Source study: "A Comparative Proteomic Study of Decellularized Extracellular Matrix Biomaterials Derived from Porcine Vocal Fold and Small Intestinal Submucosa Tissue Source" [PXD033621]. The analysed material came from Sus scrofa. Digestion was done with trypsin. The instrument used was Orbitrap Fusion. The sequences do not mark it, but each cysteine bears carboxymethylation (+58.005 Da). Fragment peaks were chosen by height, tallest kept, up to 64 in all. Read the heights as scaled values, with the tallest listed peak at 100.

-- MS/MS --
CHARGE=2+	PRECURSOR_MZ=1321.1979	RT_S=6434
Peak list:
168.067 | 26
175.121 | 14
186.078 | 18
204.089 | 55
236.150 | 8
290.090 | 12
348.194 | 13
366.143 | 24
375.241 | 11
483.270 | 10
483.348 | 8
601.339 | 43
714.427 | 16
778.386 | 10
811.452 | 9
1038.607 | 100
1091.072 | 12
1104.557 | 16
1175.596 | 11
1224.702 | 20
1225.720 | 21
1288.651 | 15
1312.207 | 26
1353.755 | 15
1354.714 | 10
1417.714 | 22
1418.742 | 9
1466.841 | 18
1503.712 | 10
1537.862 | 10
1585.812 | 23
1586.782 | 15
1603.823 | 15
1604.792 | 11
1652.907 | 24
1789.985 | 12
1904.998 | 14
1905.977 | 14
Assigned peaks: {"175.121": "y1", "348.194": "b3", "375.241": "y3", "601.339": "y5", "714.427": "y6", "811.452": "y7-NH3", "1038.607": "y9", "1091.072": "y19 2+", "1104.557": "b9", "1175.596": "b10", "1224.702": "y11", "1312.207": "p-H2O 2+", "1353.755": "y12", "1417.714": "b12", "1466.841": "y13", "1537.862": "y14", "1585.812": "b14-H2O", "1586.782": "b14-NH3", "1603.823": "b14", "1652.907": "y15", "1789.985": "y16", "1904.998": "y17"}
Possible identities:
1. LSFLYLDHN[Deamidated]ALESVPLNLPESLR: 0.99
PTMs: deamidation on N9
Mass error: +0.5 ppm
Intensity explained: 64%
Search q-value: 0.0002
Measured neutral mass: 2640.381 Da